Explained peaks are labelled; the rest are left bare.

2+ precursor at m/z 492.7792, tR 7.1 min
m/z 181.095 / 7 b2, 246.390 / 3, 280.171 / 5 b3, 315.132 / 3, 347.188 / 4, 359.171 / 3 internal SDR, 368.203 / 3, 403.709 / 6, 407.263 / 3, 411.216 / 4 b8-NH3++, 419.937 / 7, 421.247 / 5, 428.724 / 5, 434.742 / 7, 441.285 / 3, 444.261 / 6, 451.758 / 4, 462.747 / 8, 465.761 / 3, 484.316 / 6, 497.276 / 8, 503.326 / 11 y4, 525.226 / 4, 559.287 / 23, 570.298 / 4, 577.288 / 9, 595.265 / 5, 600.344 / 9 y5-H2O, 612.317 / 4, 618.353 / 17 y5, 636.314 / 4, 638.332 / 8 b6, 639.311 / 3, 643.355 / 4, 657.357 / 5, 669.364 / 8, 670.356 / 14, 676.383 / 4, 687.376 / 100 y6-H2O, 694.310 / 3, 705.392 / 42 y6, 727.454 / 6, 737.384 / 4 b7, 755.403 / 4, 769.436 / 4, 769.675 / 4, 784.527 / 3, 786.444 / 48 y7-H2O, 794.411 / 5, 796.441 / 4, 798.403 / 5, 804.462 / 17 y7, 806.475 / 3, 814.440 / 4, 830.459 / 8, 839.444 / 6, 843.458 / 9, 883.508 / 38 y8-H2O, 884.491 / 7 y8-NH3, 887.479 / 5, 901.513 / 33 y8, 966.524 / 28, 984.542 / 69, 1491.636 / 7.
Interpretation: T(-h2o)PVSDRVTK (prob. 60%) or TPVS(-h2o)DRVTK (prob. 20%) or TPVSD(-h2o)RVTK (prob. 5%)
Protein: Albumin (ALB, P02768) | Species: Homo sapiens | Observed mass: 983.544 Da

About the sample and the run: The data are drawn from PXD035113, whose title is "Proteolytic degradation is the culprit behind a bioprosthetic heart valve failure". Source species: Homo sapiens. The peptides come from proteins digested with trypsin. The instrument was maXis.